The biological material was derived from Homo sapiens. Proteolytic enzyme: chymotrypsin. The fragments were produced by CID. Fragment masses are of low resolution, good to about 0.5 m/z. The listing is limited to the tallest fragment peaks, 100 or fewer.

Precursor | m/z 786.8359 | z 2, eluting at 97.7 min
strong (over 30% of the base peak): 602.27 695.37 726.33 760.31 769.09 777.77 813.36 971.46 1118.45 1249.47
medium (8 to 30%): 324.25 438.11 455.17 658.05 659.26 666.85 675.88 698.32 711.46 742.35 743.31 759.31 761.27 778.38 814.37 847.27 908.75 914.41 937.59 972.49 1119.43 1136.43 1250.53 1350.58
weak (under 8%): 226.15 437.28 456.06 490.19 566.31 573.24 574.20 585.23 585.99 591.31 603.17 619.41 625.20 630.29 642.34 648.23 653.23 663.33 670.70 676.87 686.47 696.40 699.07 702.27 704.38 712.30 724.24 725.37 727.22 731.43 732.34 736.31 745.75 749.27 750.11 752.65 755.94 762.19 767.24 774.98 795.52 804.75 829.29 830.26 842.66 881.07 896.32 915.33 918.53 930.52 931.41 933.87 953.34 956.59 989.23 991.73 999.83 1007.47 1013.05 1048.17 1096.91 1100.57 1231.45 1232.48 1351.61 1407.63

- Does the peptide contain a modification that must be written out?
  Yes, this peptide carries carbamidomethylation on C9.

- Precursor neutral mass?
  Multiplying (m/z − 1.00728) by 2 gives a neutral mass of 1571.657 Da.

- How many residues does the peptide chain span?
  Number of residues: 14.

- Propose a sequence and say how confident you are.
  NDPQFGTSC[Carbamidomethyl]EITGF
Chance of being right: 99%

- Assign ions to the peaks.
  324.25 -> y3; 438.11 -> b4-NH3; 455.17 -> b4; 456.06 -> b4 M+1; 566.31 -> y5; 585.23 -> b5-NH3; 602.27 -> b5; 603.17 -> b5 M+1; 642.34 -> b6-NH3; 659.26 -> b6; 726.33 -> y6; 727.22 -> y6 M+1; 742.35 -> b7-H2O; 760.31 -> b7; 761.27 -> b7 M+1; 777.77 -> precursor-H2O^2; 813.36 -> y7; 814.37 -> y7 M+1; 829.29 -> b8-H2O; 847.27 -> b8; 896.32 -> y8-H2O; 914.41 -> y8; 915.33 -> y8 M+1; 953.34 -> y9-H2O; 971.46 -> y9; 972.49 -> y9 M+1; 1007.47 -> b9; 1100.57 -> y10-H2O; 1118.45 -> y10; 1136.43 -> b10; 1231.45 -> b11-H2O; 1249.47 -> b11; 1250.53 -> b11 M+1; 1350.58 -> b12; 1351.61 -> b12 M+1; 1407.63 -> b13

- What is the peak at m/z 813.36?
  The annotation at m/z 813.36 is y7, which stands for the last 7 residues (SCEITGF), charge 1+.